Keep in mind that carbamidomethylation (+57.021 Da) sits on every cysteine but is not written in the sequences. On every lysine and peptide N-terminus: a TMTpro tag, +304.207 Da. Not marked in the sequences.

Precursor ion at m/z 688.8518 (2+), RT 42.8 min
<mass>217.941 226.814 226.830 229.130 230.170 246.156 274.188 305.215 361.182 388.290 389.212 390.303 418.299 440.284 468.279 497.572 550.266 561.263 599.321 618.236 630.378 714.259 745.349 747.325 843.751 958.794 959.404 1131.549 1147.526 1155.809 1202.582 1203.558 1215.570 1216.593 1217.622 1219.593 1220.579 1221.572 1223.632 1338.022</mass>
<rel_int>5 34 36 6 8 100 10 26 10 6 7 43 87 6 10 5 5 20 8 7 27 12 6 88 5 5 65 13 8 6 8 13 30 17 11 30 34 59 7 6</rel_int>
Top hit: IPDGQ[Deamidated]AEDAR
Probability correct: 0.98
Chemical formula: C51[13C]7H94N14[15N]2O22 | Monoisotopic mass: 1375.6904 Da | Error: -1.0 ppm | Intensity explained: 55% | Neutral mass: 1375.689 Da | Order not shown by the fragments: P2-D3, G4-Q5, A6-E7
Annotation:
246.156,y2
747.325,y7
418.299,b1
959.404,y9
390.303,a1
630.378,b3
305.215,cleaved tag
561.263,y5
1131.549,b8
361.182,y3
1202.582,b9
229.130,y2-NH3

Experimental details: Digest: trypsin. Acquired on Orbitrap Fusion Lumos.